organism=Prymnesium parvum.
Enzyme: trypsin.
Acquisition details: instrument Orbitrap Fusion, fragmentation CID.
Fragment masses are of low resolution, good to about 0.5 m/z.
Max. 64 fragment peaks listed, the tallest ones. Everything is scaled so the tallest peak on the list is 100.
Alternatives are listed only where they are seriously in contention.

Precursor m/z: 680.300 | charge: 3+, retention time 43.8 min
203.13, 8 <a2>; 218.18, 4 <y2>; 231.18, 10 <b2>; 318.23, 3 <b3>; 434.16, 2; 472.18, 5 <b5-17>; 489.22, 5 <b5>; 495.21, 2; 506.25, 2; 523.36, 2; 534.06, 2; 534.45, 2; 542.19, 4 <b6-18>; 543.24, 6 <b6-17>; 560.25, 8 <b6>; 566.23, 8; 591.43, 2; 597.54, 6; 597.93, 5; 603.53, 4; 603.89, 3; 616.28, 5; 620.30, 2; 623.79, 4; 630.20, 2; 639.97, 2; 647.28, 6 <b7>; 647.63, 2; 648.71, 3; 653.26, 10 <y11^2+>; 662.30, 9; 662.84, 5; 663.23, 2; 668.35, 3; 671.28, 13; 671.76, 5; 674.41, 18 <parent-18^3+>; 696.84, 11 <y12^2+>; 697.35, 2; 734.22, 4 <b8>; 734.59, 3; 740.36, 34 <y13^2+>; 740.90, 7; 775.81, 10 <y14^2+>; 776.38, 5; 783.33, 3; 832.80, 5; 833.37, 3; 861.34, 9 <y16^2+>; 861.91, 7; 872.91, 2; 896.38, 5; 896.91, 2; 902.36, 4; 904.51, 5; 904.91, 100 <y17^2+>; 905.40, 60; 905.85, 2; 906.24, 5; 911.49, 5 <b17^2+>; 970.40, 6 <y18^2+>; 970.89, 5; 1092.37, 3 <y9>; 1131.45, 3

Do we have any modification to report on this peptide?
Yes, namely oxidation on M12.

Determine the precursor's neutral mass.
Multiplying (m/z − 1.00728) by 3 gives a neutral mass of 2037.878 Da.

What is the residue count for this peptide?
Length: 19 residues.

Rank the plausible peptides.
{"VMSGNASSGRPM[Oxidation]AWEEDAK": 0.98}